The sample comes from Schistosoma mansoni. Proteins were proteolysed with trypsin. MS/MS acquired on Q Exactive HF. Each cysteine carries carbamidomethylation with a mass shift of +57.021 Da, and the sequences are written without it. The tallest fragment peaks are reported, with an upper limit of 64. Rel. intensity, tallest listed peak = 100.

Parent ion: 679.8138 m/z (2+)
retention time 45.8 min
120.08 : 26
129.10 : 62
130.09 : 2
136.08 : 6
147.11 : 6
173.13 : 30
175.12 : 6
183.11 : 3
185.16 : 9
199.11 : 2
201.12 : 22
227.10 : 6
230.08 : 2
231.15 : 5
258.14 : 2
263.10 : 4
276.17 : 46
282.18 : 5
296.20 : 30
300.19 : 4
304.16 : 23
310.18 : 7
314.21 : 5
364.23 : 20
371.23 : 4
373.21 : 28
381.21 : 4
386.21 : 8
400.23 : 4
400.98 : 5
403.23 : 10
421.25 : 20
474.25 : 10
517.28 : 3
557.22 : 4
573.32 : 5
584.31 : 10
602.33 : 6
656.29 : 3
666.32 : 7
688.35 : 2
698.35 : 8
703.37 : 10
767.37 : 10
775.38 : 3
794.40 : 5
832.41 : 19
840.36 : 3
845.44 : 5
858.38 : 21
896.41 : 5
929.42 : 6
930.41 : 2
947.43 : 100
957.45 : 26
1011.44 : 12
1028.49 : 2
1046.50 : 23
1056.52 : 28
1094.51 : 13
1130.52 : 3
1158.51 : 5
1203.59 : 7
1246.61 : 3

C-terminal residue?
R (arginine).

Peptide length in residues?
Its length is 12 residues.

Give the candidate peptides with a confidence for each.
* SLFDETGM[Oxidation]TVSR | 99%

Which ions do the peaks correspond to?
120.08: immonium F
173.13: a2
175.12: y1
183.11: b2-H2O
201.12: b2
602.33: y6-CH4SO
666.32: y6
703.37: y7-CH4SO
767.37: y7
832.41: y8-CH4SO
896.41: y8
1011.44: y9
1094.51: y10-CH4SO
1158.51: y10

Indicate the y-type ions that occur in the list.
y1, y6, y7, y8, y9 and y10.

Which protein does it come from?
16 kDa calcium-binding protein (A0A5K4FCQ4), residues 100 to 111.

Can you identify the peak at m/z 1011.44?
m/z 1011.44 is y9: the last 9 residues (DETGMTVSR), charge 1+.

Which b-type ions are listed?
b2.